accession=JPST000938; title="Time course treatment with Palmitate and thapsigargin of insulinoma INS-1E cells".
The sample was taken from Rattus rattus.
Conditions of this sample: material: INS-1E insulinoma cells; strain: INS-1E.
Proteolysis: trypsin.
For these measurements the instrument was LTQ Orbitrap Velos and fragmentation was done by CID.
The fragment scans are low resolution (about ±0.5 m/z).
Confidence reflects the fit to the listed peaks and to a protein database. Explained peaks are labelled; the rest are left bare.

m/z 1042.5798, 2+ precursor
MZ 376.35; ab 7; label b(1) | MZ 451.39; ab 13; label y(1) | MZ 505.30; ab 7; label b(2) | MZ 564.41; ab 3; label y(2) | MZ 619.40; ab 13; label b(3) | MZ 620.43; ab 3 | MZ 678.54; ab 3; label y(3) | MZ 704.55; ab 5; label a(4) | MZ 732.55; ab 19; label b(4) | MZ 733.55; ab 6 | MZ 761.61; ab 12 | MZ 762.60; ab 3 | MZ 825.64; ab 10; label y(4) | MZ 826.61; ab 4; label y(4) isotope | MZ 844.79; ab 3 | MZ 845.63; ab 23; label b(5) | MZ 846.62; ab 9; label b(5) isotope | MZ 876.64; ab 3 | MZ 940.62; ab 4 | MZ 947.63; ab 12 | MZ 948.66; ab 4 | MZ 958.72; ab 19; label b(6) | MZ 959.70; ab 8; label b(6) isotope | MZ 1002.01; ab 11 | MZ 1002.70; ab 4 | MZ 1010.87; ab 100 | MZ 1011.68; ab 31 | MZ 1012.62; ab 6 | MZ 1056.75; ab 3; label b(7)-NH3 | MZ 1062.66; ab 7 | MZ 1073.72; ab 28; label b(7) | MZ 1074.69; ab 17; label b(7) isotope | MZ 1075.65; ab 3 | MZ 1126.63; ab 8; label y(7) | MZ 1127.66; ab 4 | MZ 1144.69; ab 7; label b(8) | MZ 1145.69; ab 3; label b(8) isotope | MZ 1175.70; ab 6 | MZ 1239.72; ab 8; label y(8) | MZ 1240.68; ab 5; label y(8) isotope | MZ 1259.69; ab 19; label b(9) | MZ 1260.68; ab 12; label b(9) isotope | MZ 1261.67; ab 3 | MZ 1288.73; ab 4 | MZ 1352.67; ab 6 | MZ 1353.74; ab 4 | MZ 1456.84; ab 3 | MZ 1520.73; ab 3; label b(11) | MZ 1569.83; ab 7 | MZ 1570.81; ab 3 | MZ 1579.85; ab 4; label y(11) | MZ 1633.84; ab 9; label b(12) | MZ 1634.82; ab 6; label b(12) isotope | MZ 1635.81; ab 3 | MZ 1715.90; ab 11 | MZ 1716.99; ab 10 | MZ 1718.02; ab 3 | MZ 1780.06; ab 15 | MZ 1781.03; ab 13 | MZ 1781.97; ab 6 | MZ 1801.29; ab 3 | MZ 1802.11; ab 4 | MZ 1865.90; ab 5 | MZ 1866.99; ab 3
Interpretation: (itraq8)-AENLLLDADM(ox)NIK(itraq8)
ID confidence: almost certain
Not ruled out: n/a
PTMs: an iTRAQ 8-plex tag on the N-terminus, oxidation on M10 and an iTRAQ 8-plex tag on K13 | Molecular formula: C76[13C]14H154N22[15N]2O29S | Precursor mass error: +0.3 ppm | Share of listed intensity explained: 45% | Bond coverage: 12 of 12 | Neutral mass: 2083.145 Da